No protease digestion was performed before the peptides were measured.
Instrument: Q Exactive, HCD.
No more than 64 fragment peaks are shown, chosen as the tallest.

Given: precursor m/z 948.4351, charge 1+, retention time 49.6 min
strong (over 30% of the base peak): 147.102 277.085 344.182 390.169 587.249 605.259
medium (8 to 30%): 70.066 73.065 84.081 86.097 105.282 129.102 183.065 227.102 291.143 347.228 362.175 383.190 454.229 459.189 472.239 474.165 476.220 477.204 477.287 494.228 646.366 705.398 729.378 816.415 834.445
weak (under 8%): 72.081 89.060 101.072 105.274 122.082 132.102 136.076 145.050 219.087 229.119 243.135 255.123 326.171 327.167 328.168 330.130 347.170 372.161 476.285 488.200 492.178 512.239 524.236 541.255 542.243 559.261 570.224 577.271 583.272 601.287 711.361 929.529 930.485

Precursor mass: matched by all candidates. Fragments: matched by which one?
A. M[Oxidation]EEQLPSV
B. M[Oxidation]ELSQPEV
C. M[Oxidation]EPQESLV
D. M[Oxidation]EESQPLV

B, that is, M[Oxidation]ELSQPEV. The b and y ion matches total 1 for A, 6 for B, 1 for C and 1 for D.

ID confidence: 0.99
Peak annotations:
344.182 y3
472.239 y4
277.085 b2
390.169 b3
477.204 b4
605.259 b5
229.119 y2-H2O
326.171 y3-H2O
454.229 y4-H2O
542.243 y5-NH3
459.189 b4-H2O
587.249 b5-H2O
362.175 a3
227.102 internal PE
243.135 internal EL
70.066 imm P
72.081 imm V
86.097 imm L/I
101.072 imm Q